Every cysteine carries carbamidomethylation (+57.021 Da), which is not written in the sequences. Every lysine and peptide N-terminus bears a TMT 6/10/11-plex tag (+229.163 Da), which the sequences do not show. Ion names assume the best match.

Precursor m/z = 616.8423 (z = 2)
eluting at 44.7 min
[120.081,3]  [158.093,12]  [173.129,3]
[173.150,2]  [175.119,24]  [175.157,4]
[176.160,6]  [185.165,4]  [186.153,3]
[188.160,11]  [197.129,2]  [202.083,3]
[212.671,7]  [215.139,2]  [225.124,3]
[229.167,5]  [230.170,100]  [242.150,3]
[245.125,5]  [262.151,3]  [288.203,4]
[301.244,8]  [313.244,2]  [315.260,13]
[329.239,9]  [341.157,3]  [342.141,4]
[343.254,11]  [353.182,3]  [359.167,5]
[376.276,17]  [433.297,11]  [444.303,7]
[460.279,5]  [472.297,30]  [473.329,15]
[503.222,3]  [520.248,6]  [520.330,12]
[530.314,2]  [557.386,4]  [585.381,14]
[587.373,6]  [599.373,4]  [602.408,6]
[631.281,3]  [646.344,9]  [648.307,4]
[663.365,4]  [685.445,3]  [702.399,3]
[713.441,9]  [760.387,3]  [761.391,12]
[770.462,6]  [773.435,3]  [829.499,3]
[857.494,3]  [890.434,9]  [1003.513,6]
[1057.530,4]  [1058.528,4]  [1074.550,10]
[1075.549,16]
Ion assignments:
175.119,y1+
262.151,y2+
520.248,y5+
648.307,y6+
761.391,y7+
890.434,y8+
343.254,b1+
472.297,b2+
585.381,b3+
713.441,b4+
770.462,b5+
857.494,b6+
158.093,y1-NH3+
245.125,y2-NH3+
359.167,y3-NH3+
503.222,y5-NH3+
631.281,y6-NH3+
315.260,a1+
444.303,a2+
557.386,a3+
685.445,a4+
829.499,a6+
230.170,whole tag
Matches:
1) LELQGSNSR | 0.99
Theoretical neutral mass: 1231.6724 Da; Precursor error: -1.9 ppm; Matched intensity: 55%; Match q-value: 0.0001; Neutral mass: 1231.670 Da; Stretches of unproven order: none

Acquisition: The biological source of the sample is Mus musculus. Conditions of this sample: material: liver. The proteins had been digested by trypsin. Instrument of acquisition: Q Exactive HF.